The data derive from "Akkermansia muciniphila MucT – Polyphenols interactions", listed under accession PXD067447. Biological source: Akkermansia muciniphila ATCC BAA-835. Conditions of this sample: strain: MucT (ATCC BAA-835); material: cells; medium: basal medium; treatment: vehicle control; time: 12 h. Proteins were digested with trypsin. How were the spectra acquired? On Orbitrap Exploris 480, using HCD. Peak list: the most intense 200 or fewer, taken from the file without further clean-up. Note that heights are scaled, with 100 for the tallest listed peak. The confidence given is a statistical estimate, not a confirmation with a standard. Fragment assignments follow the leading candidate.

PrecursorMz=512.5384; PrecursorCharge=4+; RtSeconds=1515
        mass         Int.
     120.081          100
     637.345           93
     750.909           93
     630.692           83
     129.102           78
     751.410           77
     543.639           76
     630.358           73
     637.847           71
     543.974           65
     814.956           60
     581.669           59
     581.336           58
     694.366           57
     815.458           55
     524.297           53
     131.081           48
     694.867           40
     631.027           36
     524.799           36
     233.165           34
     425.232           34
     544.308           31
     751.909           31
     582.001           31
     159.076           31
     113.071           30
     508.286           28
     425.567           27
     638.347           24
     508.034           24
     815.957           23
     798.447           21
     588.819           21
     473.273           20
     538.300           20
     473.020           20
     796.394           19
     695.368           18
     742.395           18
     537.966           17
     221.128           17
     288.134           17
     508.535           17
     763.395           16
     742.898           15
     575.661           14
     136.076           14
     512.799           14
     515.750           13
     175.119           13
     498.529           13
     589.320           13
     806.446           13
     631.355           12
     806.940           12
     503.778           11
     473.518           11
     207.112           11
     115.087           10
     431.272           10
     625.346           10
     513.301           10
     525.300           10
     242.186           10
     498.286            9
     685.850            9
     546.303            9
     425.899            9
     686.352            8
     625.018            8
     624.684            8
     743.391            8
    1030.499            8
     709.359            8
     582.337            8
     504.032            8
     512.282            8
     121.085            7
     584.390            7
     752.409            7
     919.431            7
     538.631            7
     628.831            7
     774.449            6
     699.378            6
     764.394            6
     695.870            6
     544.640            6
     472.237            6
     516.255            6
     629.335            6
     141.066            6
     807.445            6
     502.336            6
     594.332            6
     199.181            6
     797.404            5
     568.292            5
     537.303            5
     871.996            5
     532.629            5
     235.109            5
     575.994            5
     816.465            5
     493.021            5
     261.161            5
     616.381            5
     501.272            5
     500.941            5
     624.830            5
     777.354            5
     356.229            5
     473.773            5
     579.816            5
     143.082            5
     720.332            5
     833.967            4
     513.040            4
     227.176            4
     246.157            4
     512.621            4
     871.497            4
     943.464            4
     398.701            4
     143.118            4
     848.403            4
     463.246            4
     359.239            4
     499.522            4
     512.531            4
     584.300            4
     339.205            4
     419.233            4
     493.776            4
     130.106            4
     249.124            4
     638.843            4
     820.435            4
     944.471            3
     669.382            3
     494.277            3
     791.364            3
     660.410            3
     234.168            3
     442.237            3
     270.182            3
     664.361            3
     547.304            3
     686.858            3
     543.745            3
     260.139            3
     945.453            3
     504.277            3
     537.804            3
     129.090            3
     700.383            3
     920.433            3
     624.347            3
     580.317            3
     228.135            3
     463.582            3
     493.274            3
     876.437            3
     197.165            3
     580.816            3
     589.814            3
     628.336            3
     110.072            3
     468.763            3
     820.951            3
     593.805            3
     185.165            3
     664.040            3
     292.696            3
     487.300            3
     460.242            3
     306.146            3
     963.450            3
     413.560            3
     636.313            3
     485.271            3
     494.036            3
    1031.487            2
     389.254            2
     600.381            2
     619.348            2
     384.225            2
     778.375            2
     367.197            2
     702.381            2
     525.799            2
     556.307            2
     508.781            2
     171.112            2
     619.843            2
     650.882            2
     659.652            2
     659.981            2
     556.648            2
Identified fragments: 120.081 is immonium F, 121.085 is immonium F isotope, 131.081 is a2, 141.066 is b2-H2O, 159.076 is b2, 175.119 is y1, 221.128 is int(TF-CO), 228.135 is int(LN), 233.165 is int(FI-CO), 234.168 is int(FI-CO) isotope, 242.186 is int(IK), 246.157 is y2, 249.124 is int(TF), 261.161 is int(FI), 288.134 is b3-H2O, 306.146 is b3, 356.229 is int(KLN), 359.239 is y3, 389.254 is int(FIK), 419.233 is b4, 425.232 is y11^3, 425.567 is y11^3 isotope, 425.899 is y11^3 2nd isotope, 463.246 is y12^3, 463.582 is y12^3 isotope, 473.020 is y16^4, 473.273 is y16^4 isotope, 500.941 is y13^3, 501.272 is y13^3 isotope, 502.336 is int(FIKL), 508.034 is precursor-H2O^4, 508.286 is precursor-H2O^4 isotope, 508.535 is precursor-H2O^4 2nd isotope, 524.297 is y9^2, 524.799 is y9^2 isotope, 525.300 is y9^2 2nd isotope, 525.799 is y9^2 3rd isotope, 543.639 is y14^3, 543.974 is y14^3 isotope, 544.308 is y14^3 2nd isotope, 544.640 is y14^3 3rd isotope, 556.307 is b10-NH3^2, 579.816 is y10-H2O^2, 580.317 is y10-H2O^2 isotope, 580.816 is y10-H2O^2 2nd isotope, 581.336 is y15^3, 581.669 is y15^3 isotope, 582.001 is y15^3 2nd isotope, 582.337 is y15^3 3rd isotope, 588.819 is y10^2, 589.320 is y10^2 isotope, 628.336 is y11-H2O^2, 628.831 is y11-NH3^2, 629.335 is y11-NH3^2 isotope, 630.358 is y16^3, 630.692 is y16^3 isotope, 631.027 is y16^3 2nd isotope, 637.345 is y11^2, 637.847 is y11^2 isotope, 638.347 is y11^2 2nd isotope, 638.843 is y11^2 3rd isotope, 660.410 is b6, 664.040 is y17^3, 685.850 is y12-NH3^2, 686.352 is y12-NH3^2 isotope, 686.858 is y12-NH3^2 2nd isotope, 694.366 is y12^2, 694.867 is y12^2 isotope, 695.368 is y12^2 2nd isotope, 695.870 is y12^2 3rd isotope, 742.395 is y13-NH3^2, 742.898 is y13-NH3^2 isotope, 750.909 is y13^2, 751.410 is y13^2 isotope, 751.909 is y13^2 2nd isotope, 752.409 is y13^2 3rd isotope, 763.395 is y7, 764.394 is y7 isotope, 774.449 is b7, 806.446 is y14-NH3^2, 814.956 is y14^2, 815.458 is y14^2 isotope, 815.957 is y14^2 2nd isotope, 816.465 is y14^2 3rd isotope, 871.497 is b8
Suggested sequence: GTFIKLNPEKRPGCFLAR - 99%
Mods: none
Precursor error: +2.3 ppm
Share of listed intensity explained: 73%
Backbone bonds with an ion: 13 of 17
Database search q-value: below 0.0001
Protein match: Phosphoenolpyruvate carboxykinase [GTP] (pckG, B2URF0)
Precursor neutral mass: 2046.124 Da
Stretches of unproven order: K10-R11, P12-F15